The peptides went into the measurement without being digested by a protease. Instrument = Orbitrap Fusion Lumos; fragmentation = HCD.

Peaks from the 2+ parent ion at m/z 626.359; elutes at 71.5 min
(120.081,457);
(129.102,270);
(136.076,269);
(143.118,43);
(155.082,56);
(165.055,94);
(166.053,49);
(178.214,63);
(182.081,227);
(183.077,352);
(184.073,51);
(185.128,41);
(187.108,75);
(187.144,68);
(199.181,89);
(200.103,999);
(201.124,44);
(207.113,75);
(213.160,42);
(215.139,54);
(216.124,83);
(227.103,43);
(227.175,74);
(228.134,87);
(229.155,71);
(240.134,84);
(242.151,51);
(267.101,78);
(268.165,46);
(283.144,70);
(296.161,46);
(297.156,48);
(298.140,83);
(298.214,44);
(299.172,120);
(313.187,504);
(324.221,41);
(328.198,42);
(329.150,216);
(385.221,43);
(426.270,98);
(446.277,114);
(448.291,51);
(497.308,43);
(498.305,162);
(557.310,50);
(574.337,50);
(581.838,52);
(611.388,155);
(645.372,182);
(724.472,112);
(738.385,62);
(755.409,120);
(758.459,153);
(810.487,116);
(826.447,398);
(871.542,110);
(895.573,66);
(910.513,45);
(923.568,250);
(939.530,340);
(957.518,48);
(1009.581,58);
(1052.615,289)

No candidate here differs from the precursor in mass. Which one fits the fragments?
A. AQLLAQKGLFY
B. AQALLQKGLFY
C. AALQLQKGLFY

Best fit: A
Tally of matched b and y ions: 12 for A, 8 for B and 6 for C.

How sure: firm
Ion assignments:
120.081,immonium F
136.076,immonium Y
182.081,y1
183.077,b2-NH3
185.128,LA internal
199.181,LL-CO internal
200.103,b2
227.175,LL internal
242.151,QL internal
296.161,b3-NH3
298.214,LLA internal
313.187,b3
328.198,AQK internal
329.150,y2
385.221,AQKG internal
426.270,b4
446.277,KGLF internal
497.308,b5
738.385,y6-NH3
755.409,y6
810.487,b8
826.447,y7
895.573,a9
923.568,b9
939.530,y8
1052.615,y9